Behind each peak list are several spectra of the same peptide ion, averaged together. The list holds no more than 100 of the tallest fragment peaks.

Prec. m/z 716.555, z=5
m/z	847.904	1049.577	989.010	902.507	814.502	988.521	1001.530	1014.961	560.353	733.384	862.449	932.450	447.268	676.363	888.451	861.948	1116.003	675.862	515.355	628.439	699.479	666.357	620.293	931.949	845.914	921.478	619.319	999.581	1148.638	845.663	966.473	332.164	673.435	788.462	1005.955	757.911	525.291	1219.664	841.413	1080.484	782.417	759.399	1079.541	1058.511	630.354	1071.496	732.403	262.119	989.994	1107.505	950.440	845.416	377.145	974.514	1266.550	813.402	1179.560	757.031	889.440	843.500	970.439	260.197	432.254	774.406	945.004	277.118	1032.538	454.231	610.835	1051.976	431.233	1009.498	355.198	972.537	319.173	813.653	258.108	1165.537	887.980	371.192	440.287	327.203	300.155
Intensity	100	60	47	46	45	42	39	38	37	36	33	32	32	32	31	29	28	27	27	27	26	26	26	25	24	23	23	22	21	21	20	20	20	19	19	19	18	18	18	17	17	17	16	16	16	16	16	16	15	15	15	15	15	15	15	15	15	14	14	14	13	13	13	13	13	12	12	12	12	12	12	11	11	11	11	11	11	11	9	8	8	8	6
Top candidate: SLEANNGHDGTWIAHPGLADTAMAVFNDILGSRK [90%]
Modified residues: none
Chemical formula: C155H240N46O50S
Bonds covered: 9 of 33
Peak labels: LAD internal = 300.155, FND internal = 377.145, y4 = 447.268, PGLAD internal = 454.231, y9^2+ = 525.291, y5 = 560.353, y6 = 673.435, y12^2+ = 675.862, y12^2+ 13C = 676.363, y7 = 788.462, y8 = 902.507, y19^2+ = 988.521, y19^2+ 13C = 989.010, y9-NH3 = 1032.538, y9 = 1049.577, y10 = 1148.638

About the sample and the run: Sample: Escherichia coli. Spectra were acquired by HCD fragmentation.